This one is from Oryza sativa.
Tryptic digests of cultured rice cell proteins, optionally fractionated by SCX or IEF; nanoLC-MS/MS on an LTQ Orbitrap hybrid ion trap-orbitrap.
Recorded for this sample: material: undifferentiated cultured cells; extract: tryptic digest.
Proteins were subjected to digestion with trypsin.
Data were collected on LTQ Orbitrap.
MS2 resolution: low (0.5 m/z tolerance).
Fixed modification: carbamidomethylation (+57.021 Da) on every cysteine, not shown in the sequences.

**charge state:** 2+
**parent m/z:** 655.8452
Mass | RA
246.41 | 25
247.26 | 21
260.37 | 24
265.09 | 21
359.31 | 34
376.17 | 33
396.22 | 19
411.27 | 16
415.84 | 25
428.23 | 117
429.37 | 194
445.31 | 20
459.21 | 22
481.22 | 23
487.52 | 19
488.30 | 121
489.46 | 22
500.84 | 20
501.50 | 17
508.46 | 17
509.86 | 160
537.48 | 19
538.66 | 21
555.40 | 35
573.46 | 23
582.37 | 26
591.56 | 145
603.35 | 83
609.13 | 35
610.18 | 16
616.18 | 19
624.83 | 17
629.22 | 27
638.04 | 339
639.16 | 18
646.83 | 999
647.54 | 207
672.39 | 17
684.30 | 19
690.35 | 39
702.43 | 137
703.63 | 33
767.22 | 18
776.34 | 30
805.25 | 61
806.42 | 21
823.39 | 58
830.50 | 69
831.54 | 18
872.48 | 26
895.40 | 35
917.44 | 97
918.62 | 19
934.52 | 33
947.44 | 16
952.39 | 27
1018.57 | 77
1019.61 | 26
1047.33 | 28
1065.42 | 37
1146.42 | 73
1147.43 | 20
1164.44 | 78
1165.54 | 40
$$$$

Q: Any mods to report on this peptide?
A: Negative.

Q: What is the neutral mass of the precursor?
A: Neutral mass: 1309.676 Da; formula: (m/z − 1.00728) × 2.

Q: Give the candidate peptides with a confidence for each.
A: EYTSKVDELVK
P(correct): 0.99

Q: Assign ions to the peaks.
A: 646.83 parent-H2O++, 647.54 parent-NH3++, 509.86 y9++, 591.56 y10++, 702.43 y6, 488.30 y4, 917.44 y8, 603.35 y5, 1018.57 y9, 830.50 y7, 823.39 b7, 690.35 b6-H2O, 1065.42 b9, 359.31 y3, 934.52 b8-H2O, 376.17 b3-H2O, 952.39 b8, 1019.61 y9 isotope, 415.84 y7++, 481.22 b4, 489.46 y4 isotope, 265.09 a2, 918.62 y8 isotope, 831.54 y7 isotope

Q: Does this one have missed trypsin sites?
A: The missed-cleavage count is 1, with no cut after K5.

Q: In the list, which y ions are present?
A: y3, y4, y5, y6, y7, y8, y9 and y10.

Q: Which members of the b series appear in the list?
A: b4, b7, b8 and b9.